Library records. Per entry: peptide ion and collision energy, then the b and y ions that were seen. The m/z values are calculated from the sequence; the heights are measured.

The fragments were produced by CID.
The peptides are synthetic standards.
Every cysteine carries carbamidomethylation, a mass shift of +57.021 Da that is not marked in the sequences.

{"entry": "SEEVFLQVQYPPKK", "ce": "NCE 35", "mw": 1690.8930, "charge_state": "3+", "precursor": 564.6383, "moz": [217.082, 346.124, 445.193, 469.313, 494.285, 550.827, 624.361, 632.377, 673.895, 738.417, 760.435, 802.938], "relInt": [8, 3, 3, 3, 3, 4, 12, 1, 18, 100, 1, 2], "label": ["b2", "b3", "b4", "y4", "y8^2", "y9^2", "y10^2", "y5", "y11^2", "y12^2", "y6", "y13^2"]}

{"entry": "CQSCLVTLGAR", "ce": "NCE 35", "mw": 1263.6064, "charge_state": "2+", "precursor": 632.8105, "moz": [246.156, 289.096, 303.178, 376.129, 416.262, 445.250, 488.766, 517.309, 536.159, 616.378, 649.243, 729.462, 748.312, 849.359, 889.492, 962.443, 976.524, 1019.465, 1090.502], "relInt": [4, 23, 24, 9, 20, 3, 3, 61, 4, 46, 7, 18, 15, 7, 20, 11, 100, 3, 5], "label": ["y2", "b2", "y3", "b3", "y4", "y8^2", "y9^2", "y5", "b4", "y6", "b5", "y7", "b6", "b7", "y8", "b8", "y9", "b9", "b10"]}

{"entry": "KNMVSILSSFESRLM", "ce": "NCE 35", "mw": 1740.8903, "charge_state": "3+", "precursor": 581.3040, "moz": [237.131, 263.142, 391.697, 393.731, 419.243, 435.213, 437.247, 473.254, 478.729, 480.763, 506.276, 535.271, 554.297, 560.286, 618.818, 635.318, 662.334, 673.370, 740.385, 750.383, 782.387, 786.454, 796.927, 807.405, 869.419, 873.486, 956.451, 960.518], "relInt": [3, 5, 2, 2, 4, 2, 2, 2, 2, 1, 9, 2, 5, 4, 5, 14, 5, 4, 54, 1, 6, 3, 100, 1, 1, 1, 2, 1], "label": ["b4^2", "y2", "y6^2", "b7^2", "y3", "y7^2", "b8^2", "b4", "y8^2", "b9^2", "y4", "y9^2", "b10^2", "b5", "b11^2", "y5", "b12^2", "b6", "b13^2", "y13^2", "y6", "b7", "b14^2", "y14^2", "y7", "b8", "y8", "b9"]}

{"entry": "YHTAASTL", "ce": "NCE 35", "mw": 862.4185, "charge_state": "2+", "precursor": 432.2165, "moz": [132.102, 233.150, 301.130, 320.182, 350.685, 366.669, 391.219, 402.177, 462.256, 473.214, 544.251, 563.304, 631.283, 732.331], "relInt": [24, 34, 7, 19, 1, 23, 7, 6, 3, 7, 44, 6, 40, 100], "label": ["y1", "y2", "b2", "y3", "y7^2", "b7^2", "y4", "b3", "y5", "b4", "b5", "y6", "b6", "b7"]}

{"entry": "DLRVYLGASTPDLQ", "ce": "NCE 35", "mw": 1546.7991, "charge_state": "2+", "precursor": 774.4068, "moz": [260.160, 385.219, 409.232, 472.240, 484.288, 538.790, 573.288, 644.830, 647.351, 660.320, 701.372, 716.893, 731.357, 760.435, 788.378, 817.457, 888.494, 901.463, 975.526, 1064.526, 1076.573, 1163.594, 1288.653, 1401.737], "relInt": [2, 5, 2, 49, 4, 1, 20, 7, 17, 19, 35, 3, 4, 32, 9, 7, 56, 11, 28, 4, 100, 3, 5, 8], "label": ["y2", "b3", "b7^2", "y4", "b4", "b10^2", "y5", "b12^2", "b5", "y6", "b13^2", "y13^2", "y7", "b6", "y8", "b7", "b8", "y9", "b9", "y10", "b10", "y11", "b12", "b13"]}

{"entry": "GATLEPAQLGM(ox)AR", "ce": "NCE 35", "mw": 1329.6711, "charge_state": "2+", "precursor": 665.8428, "moz": [230.114, 343.198, 393.191, 430.226, 450.213, 472.240, 494.748, 551.290, 563.297, 601.814, 640.330, 691.356, 762.393, 768.389, 859.445, 881.473, 938.494, 988.488, 1085.530, 1156.567], "relInt": [1, 3, 2, 3, 9, 22, 2, 4, 6, 5, 2, 3, 1, 4, 100, 6, 2, 15, 2, 2], "label": ["b3", "b4", "y3", "y8^2", "y4", "b5", "y9^2", "y10^2", "y5", "y11^2", "b7", "y6", "y7", "b8", "y8", "b9", "b10", "y9", "b11", "b12"]}

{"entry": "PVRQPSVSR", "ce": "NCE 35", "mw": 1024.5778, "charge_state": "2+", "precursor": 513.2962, "moz": [175.119, 197.128, 241.148, 262.151, 333.190, 337.185, 353.230, 361.219, 382.724, 415.236, 426.240, 448.251, 464.770, 481.288, 545.304, 578.341, 665.373, 673.363, 764.441, 851.473], "relInt": [52, 9, 4, 9, 7, 2, 33, 11, 4, 22, 15, 22, 46, 100, 96, 11, 26, 54, 74, 89], "label": ["y1", "b2", "b4^2", "y2", "b6^2", "y6^2", "b3", "y3", "b7^2", "y7^2", "b8^2", "y4", "y8^2", "b4", "y5", "b5", "b6", "y6", "b7", "b8"]}

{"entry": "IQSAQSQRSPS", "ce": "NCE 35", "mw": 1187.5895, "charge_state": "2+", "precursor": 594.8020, "moz": [203.103, 242.150, 290.135, 329.182, 400.219, 446.236, 450.238, 474.231, 493.754, 528.278, 538.260, 542.281, 574.294, 615.310, 661.326, 743.368, 789.385, 860.422, 899.469, 947.454, 986.501], "relInt": [19, 26, 9, 8, 6, 24, 2, 5, 9, 12, 10, 19, 12, 3, 38, 7, 26, 20, 28, 100, 66], "label": ["y2", "b2", "y3", "b3", "b4", "y4", "b8^2", "y9^2", "b9^2", "b5", "y10^2", "b10^2", "y5", "b6", "y6", "b7", "y7", "y8", "b8", "y9", "b9"]}

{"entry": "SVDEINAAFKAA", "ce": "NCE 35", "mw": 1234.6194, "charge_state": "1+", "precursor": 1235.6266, "moz": [436.255, 507.293, 544.261, 578.330, 692.373, 729.341, 800.378, 805.457, 934.499, 947.447, 1049.526, 1075.542, 1146.579, 1148.595], "relInt": [3, 3, 1, 3, 5, 6, 10, 5, 11, 15, 6, 6, 100, 1], "label": ["y4", "y5", "b5", "y6", "y7", "b7", "b8", "y8", "y9", "b9", "y10", "b10", "b11", "y11"]}

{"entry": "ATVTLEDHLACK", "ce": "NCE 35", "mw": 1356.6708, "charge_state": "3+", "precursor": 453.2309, "moz": [173.092, 372.179, 373.208, 436.700, 493.242, 543.766, 593.300, 643.824], "relInt": [7, 3, 2, 3, 10, 44, 100, 5], "label": ["b2", "y6^2", "b4", "y7^2", "y8^2", "y9^2", "y10^2", "y11^2"]}

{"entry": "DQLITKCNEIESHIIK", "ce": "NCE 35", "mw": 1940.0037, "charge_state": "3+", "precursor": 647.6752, "moz": [244.093, 260.197, 357.177, 373.281, 420.253, 470.261, 487.242, 510.340, 541.796, 551.763, 571.309, 597.372, 608.306, 621.811, 685.858, 726.414, 736.382, 784.872, 792.924, 839.499, 841.414, 849.466, 859.434, 897.956, 968.541, 973.477, 1102.520, 1242.615], "relInt": [23, 2, 18, 2, 6, 7, 1, 3, 3, 11, 3, 10, 3, 10, 9, 34, 63, 10, 82, 18, 18, 100, 5, 16, 3, 1, 9, 1], "label": ["b2", "y2", "b3", "y3", "y7^2", "b4", "b8^2", "y4", "y9^2", "b9^2", "b5", "y5", "b10^2", "y10^2", "y11^2", "y6", "y12^2", "b13^2", "y13^2", "y7", "b14^2", "y14^2", "b7", "b15^2", "y8", "b8", "b9", "y10"]}

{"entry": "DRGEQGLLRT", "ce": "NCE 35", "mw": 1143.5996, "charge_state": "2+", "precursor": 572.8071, "moz": [272.135, 276.167, 389.251, 458.199, 513.278, 515.294, 559.356, 586.258, 643.279, 687.415, 756.363, 816.457, 869.448, 873.479], "relInt": [2, 1, 2, 7, 11, 100, 4, 2, 2, 8, 7, 1, 6, 9], "label": ["b2", "y2", "y3", "b4", "b9^2", "y9^2", "y5", "b5", "b6", "y6", "b7", "y7", "b8", "y8"]}